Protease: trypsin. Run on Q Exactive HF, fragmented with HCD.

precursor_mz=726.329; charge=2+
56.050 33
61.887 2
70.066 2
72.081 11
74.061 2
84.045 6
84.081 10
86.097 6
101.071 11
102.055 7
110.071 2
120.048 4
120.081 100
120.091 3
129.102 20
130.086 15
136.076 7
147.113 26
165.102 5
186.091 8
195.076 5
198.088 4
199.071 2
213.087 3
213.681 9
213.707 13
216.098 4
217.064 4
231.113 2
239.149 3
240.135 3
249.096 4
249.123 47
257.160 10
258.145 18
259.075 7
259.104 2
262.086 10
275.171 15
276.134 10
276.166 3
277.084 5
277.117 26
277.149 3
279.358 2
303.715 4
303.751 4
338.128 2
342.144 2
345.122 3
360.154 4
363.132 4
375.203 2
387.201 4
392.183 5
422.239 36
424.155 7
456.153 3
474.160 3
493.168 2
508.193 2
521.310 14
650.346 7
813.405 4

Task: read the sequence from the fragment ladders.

The 2+ precursor at m/z 726.329 corresponds to a neutral mass of 1450.643 Da.

y series, C-terminal end first, starting from the mass of water plus a proton (19.018):
y1 147.113: +128.095 = K
y2 275.171: +128.058 = Q
y3 422.239: +147.068 = F
y4 521.310: +99.071 = V
y5 650.346: +129.036 = E
y6 813.405: +163.059 = Y
Last y ion to MH+: 638.25 = an unread stretch

b series, read from the N-terminus, beginning at a proton (1.007):
b2 277.117: +276.110 = a gap consistent with E + F
b3 424.155: +147.038 = M(+15.99)

Across the two ladders, b 424.155 to the complement of y 813.405: 215.10 = a gap consistent with N + T, or Q + S

From these steps alone: (276.110 Da)M(ox)(215.10 Da)YEVFQK.

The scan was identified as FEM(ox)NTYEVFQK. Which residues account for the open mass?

- FE: calculated 276.111, observed 276.110
- NT: calculated 215.091, observed 215.10
Its calculated mass is 1450.644 Da, and the precursor gives 1450.643.

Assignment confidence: 99%
Peak annotations:
72.081 imm. V
74.061 imm. T
84.045 imm. E-H2O
84.081 imm. K-NH3
101.071 imm. Q
102.055 imm. E
120.081 imm. F
129.102 y1-H2O
130.086 y1-NH3
136.076 imm. Y
147.113 y1
198.088 int(NT-H2O)
216.098 int(NT)
249.123 a2
257.160 y2-H2O
258.145 y2-NH3
259.075 int(EM(ox)-H2O)
259.104 b2-H2O
262.086 int(M(ox)N)
275.171 y2
276.134 int(FQ)
277.084 int(EM(ox))
277.117 b2
345.122 int(M(ox)NT-H2O)
360.154 b3-CH4SO
363.132 int(M(ox)NT)
375.203 int(VFQ)
392.183 int(YEV)
422.239 y3
424.155 b3
521.310 y4
650.346 y5
813.405 y6